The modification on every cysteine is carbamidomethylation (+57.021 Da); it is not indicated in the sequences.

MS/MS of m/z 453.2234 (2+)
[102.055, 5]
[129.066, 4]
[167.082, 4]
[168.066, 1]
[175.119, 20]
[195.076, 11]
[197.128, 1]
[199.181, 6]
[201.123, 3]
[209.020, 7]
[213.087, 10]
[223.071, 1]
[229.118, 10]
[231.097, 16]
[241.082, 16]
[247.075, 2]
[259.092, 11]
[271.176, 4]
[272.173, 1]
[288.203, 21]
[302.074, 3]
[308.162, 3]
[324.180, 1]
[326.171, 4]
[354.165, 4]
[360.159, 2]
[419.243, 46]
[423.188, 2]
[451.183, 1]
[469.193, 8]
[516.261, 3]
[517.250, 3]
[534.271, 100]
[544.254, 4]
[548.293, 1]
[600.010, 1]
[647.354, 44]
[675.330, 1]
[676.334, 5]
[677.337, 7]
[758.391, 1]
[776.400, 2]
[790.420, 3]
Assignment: EEIDMLR
Certainty: 99%
Competing matches: none in contention
Mods: none
Formula: C37H64N10O14S
Monoisotopic mass: 904.4324 Da
Cleavages seen: 6 of 6
Identified fragments:
a1	102.055
y1	175.119
int(ID-CO)	201.123
int(ID)	229.118
a2	231.097
b2-H2O	241.082
int(DM)	247.075
b2	259.092
y2-NH3	271.176
y2	288.203
y5++	324.180
b3-H2O	354.165
int(IDM)	360.159
y3	419.243
b4-H2O	469.193
y4-H2O	516.261
y4	534.271
y5	647.354
y6-H2O	758.391
y6	776.400

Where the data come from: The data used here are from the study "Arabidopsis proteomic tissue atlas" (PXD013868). Source species: Arabidopsis thaliana. Protease used: trypsin. Fragmentation was carried out by HCD, with Q Exactive HF as the instrument.